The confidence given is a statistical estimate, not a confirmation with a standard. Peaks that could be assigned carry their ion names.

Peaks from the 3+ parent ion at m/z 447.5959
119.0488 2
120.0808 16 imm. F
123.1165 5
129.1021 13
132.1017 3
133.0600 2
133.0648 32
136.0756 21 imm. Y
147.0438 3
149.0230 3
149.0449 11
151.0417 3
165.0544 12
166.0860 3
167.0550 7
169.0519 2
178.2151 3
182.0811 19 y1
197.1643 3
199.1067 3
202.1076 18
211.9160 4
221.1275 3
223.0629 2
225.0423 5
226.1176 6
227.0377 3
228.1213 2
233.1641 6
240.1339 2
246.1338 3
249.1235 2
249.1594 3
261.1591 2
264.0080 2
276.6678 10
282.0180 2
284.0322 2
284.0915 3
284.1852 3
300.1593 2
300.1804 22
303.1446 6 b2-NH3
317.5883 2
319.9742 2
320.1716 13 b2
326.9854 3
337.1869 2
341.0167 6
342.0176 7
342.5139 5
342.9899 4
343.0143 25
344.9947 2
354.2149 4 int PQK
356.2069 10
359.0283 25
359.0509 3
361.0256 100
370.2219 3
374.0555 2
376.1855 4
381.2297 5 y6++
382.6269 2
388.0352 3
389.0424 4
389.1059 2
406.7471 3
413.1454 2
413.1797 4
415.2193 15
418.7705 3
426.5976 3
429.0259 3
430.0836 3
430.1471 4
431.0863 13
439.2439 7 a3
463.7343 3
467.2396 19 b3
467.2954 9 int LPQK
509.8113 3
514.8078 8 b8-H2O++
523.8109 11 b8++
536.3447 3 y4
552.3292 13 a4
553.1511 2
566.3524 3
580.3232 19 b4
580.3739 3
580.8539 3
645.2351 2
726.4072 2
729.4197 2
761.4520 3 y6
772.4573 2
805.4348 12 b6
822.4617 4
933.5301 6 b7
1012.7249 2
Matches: {"YRFLPQKIIY": "firm, 99%"}
Elemental formula: C67H101N15O14; Monoisotopic mass: 1339.7652 Da; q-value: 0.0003; Protein: Proteasome activator complex subunit 2 (PSME2, Q9UL46)

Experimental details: The sample is from Homo sapiens. The sample: extract: HLA-I bound peptides (immunoprecipitation). Take into account that no protease digestion was applied to these peptides. Fragmentation was carried out by HCD, with Orbitrap Fusion Lumos as the instrument.